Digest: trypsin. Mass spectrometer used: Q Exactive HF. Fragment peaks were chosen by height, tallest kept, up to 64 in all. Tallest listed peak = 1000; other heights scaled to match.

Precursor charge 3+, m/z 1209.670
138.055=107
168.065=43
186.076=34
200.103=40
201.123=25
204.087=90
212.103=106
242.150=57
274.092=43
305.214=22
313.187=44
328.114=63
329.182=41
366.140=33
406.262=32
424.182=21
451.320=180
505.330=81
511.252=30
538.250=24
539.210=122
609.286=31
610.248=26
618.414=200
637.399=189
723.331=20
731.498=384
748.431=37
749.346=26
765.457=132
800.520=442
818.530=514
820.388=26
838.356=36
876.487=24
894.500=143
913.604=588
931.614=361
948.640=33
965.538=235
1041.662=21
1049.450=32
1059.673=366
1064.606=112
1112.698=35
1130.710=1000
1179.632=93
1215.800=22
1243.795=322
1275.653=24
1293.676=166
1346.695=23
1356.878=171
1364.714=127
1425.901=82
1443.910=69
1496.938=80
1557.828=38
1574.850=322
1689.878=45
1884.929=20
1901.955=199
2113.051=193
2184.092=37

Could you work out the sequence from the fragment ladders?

A precursor at m/z 1209.670 with charge 3+ means a neutral mass of 3625.988 Da.

y series (read from the C-terminus; start 19.018, water plus a proton):
y1 451.320: +432.302 = K(+304.21)
y2 637.399: +186.079 = W
y3 765.457: +128.058 = Q
y4 894.500: +129.043 = E
y5 965.538: +71.038 = A
y6 1064.606: +99.068 = V
y7 1179.632: +115.026 = D
y8 1293.676: +114.044 = N
y9 1364.714: +71.038 = A
y11 1574.850: +210.136 = a gap, perhaps L/I + P
y12 1689.878: +115.028 = D
y14 1901.955: +212.077 = a gap, perhaps D + P
y16 2113.051: +211.096 = a gap, perhaps N + P
y17 2184.092: +71.041 = A
Subtract the last y ion from the whole peptide (MH+): 1442.90 = an unresolved gap

From a start of one proton (1.007), the b ions read from the N-terminal end:
b1 406.262: +405.255 = T with the terminal +304.21
b2 505.330: +99.068 = V
b3 618.414: +113.084 = L/I
b4 731.498: +113.084 = L/I
b5 818.530: +87.032 = S
b6 931.614: +113.084 = L/I
b7 1059.673: +128.059 = Q
b8 1130.710: +71.037 = A
b9 1243.795: +113.085 = L/I
b10 1356.878: +113.083 = L/I
b11 1443.910: +87.032 = S

Result: (tmtpro)-TVLLSLQALLSA{211.096}{212.077}D{210.136}ANDVAEQWK(tmtpro), incomplete where a mass is shown. Each L may be isoleucine.

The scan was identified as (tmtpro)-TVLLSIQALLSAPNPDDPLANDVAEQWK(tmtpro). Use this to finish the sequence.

211.096 = PN (calculated 211.096)
212.077 = PD (calculated 212.080)
210.136 = PL (calculated 210.137)
The whole peptide comes to 3625.985 Da, against 3625.988 measured.

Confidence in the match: 0.99
Identified fragments:
b8+ 1130.710
b6-H2O+ 913.604
b5+ 818.530
b5-H2O+ 800.520
b4+ 731.498
b7+ 1059.673
b6+ 931.614
y11+ 1574.850
b9+ 1243.795
y5+ 965.538
b3+ 618.414
y14+ 1901.955
y16+ 2113.051
y2+ 637.399
y1+ 451.320
b10+ 1356.878
y8+ 1293.676
y4+ 894.500
y3+ 765.457
y9+ 1364.714
int PNPDD 539.210
y6+ 1064.606
int PN 212.103
y7+ 1179.632
b11-H2O+ 1425.901
b2+ 505.330
b12-H2O+ 1496.938
b11+ 1443.910
int PDD 328.114
int IQ 242.150
y12+ 1689.878
int IQA 313.187
int SIQ 329.182
int QA 200.103
y11-NH3+ 1557.828
y17+ 2184.092
y3-NH3+ 748.431
b8-H2O+ 1112.698
b1+ 406.262
int PDDPLA 609.286
int PLAND 511.252
int LS 201.123
y4-H2O+ 876.487
int PDDPL 538.250
y9-H2O+ 1346.695
a9+ 1215.800
tag ion 305.214
b7-H2O+ 1041.662
int PNPD 424.182
y14-NH3+ 1884.929